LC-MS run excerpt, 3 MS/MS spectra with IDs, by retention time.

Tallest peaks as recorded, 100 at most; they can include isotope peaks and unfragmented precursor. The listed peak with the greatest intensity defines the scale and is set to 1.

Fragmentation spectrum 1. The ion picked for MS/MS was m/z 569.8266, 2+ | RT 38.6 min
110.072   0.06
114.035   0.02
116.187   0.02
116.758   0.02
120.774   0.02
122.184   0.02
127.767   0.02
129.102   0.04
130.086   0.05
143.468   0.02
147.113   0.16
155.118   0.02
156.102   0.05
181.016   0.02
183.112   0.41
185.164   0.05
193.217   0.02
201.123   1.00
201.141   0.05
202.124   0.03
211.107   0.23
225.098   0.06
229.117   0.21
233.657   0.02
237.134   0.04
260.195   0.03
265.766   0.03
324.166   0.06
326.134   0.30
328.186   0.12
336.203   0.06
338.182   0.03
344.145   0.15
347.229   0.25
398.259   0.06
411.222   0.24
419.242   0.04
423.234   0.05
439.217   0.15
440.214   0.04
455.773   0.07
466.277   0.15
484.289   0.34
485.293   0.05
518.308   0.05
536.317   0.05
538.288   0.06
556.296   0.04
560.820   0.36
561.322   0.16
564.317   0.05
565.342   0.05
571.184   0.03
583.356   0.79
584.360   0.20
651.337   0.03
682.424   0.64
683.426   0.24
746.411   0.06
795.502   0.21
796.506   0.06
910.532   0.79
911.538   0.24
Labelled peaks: 147.113: y1 +K | 260.195: y2 +L | 347.229: y3 +S | 484.289: y4 +H | 583.356: y5 +V | 682.424: y6 +V | 795.502: y7 +L | 398.259: y7 2+ | 910.532: y8 +D | 455.773: y8 2+ | 229.117: b2 +EV | 344.145: b3 +D | 556.296: b5 +LV | 129.102: y1-H2O | 130.086: y1-NH3 | 466.277: y4-H2O | 565.342: y5-H2O | 211.107: b2-H2O | 326.134: b3-H2O | 439.217: b4-H2O | 538.288: b5-H2O | 201.123: a2 | 560.820: p-H2O 2+ | 225.098: int HS | 237.134: int VH | 324.166: int VHS | 328.186: int VDL | 336.203: int VVH | 338.182: int HSL | 423.234: int VVHS | 110.072: H immonium | 202.124: a2 isotope | 485.293: y4 isotope | 561.322: p-H2O 2+ isotope | 584.360: y5 isotope | 683.426: y6 isotope | 796.506: y7 isotope | 911.538: y8 isotope
Assignment: EVDLVVHSLK
Estimated confidence: very strong, 99%
Alternative assignments: nothing close
Mods: none; Chemical formula: C51H87N13O16; From protein: Porphobilinogen deaminase (HMBS, P08397); Stretches of unproven order: E1-V2

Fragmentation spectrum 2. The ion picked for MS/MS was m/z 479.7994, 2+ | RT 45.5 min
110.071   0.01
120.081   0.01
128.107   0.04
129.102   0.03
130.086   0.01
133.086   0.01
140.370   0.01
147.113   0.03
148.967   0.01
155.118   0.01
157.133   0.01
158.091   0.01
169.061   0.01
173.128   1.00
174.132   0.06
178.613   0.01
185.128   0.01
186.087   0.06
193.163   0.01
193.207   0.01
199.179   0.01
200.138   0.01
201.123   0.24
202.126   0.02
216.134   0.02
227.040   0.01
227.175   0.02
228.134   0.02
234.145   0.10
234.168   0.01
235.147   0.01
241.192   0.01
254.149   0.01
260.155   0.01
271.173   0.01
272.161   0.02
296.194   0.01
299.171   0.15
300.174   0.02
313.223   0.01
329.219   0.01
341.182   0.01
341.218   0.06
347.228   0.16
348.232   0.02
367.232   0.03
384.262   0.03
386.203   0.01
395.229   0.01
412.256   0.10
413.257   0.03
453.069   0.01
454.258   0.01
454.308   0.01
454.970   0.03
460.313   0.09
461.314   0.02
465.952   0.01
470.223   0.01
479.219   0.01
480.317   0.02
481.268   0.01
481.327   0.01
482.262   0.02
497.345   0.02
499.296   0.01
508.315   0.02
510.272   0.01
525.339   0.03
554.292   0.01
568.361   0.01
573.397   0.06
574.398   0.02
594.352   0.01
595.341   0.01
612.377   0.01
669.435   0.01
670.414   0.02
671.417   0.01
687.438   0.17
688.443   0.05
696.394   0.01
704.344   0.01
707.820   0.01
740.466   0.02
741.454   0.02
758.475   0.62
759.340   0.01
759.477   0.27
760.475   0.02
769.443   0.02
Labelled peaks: 147.113: y1 +K | 234.145: y2 +S | 347.228: y3 +L | 460.313: y4 +L | 573.397: y5 +L | 687.438: y6 +N | 758.475: y7 +A | 201.123: b2 +SL | 272.161: b3 +A | 386.203: b4 +N | 612.377: b6 +LL | 129.102: y1-H2O | 130.086: y1-NH3 | 216.134: y2-H2O | 329.219: y3-H2O | 669.435: y6-H2O | 670.414: y6-NH3 | 740.466: y7-H2O | 741.454: y7-NH3 | 254.149: b3-H2O | 482.262: b5-NH3 | 595.341: b6-NH3 | 173.128: a2 | 157.133: int LA-CO | 158.091: int AN-CO | 185.128: int LA | 186.087: int AN | 199.179: int LL-CO | 200.138: int NL-CO | 227.175: int LL | 228.134: int NL | 299.171: int LAN | 341.218: int NLL | 412.256: int LANL | 174.132: a2 isotope | 202.126: b2 isotope | 235.147: y2 isotope | 300.174: int LAN isotope | 348.232: y3 isotope | 413.257: int LANL isotope | 461.314: y4 isotope | 574.398: y5 isotope | 671.417: y6-NH3 isotope | 688.443: y6 isotope | 759.477: y7 isotope | 760.475: y7 2nd isotope
Assignment: SLANLLLSK
Estimated confidence: very strong, 99%
Alternative assignments: nothing close
Mods: none; Chemical formula: C43H79N11O13; From protein: Porphobilinogen deaminase (HMBS, P08397); Stretches of unproven order: S1-L2

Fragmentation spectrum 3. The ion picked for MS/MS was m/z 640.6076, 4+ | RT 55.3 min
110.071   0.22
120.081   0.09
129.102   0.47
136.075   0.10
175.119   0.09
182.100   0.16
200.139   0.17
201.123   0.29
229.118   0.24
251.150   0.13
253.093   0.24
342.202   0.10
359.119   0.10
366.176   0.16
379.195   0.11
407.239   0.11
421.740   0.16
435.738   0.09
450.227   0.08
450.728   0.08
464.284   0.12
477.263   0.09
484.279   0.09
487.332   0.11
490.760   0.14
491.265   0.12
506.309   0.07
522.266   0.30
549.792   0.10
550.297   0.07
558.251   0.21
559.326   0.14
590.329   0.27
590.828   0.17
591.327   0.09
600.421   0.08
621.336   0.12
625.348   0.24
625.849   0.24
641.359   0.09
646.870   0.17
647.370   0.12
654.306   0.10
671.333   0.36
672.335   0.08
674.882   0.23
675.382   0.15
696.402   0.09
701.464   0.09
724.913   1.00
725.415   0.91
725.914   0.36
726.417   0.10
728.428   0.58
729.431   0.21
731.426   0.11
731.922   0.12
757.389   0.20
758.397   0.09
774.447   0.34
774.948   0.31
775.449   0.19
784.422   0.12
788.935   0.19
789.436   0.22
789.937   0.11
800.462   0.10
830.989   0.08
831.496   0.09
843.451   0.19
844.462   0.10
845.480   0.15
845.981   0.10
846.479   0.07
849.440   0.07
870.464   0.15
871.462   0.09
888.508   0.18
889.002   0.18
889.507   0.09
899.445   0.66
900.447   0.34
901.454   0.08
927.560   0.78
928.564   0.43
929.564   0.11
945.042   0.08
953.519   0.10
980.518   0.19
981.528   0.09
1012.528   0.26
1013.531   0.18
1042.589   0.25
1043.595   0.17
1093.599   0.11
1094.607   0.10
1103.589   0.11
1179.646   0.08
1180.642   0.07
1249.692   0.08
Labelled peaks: 175.119: y1 +R | 728.428: y6 | 843.451: y7 +D | 980.518: y8 +H | 490.760: y8 2+ | 1093.599: y9 +L | 1249.692: y11 +GV | 625.348: y11 2+ | 674.882: y12 2+ +V | 731.426: y13 2+ +L | 788.935: y14 2+ +D | 845.480: y15 2+ +L | 590.828: y21 4+ | 110.071: H immonium | 491.265: y8 2+ isotope | 625.849: y11 2+ isotope | 675.382: y12 2+ isotope | 729.431: y6 isotope | 731.922: y13 2+ isotope | 789.436: y14 2+ isotope | 789.937: y14 2+ 2nd isotope | 844.462: y7 isotope | 845.981: y15 2+ isotope | 846.479: y15 2+ 2nd isotope | 981.528: y8 isotope | 1094.607: y9 isotope
Assignment: [Carbamyl]-RAKDQDILDLVGVLHDPETLLR
Estimated confidence: strong, 90%
Alternative assignments: nothing close
Mods: carbamylation on the N-terminus; Chemical formula: C111H187N33O36; From protein: Porphobilinogen deaminase (HMBS, P08397); Stretches of unproven order: A2-I7, G12-V13, P17-L21

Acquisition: Organism: Homo sapiens. Fragmentation: HCD.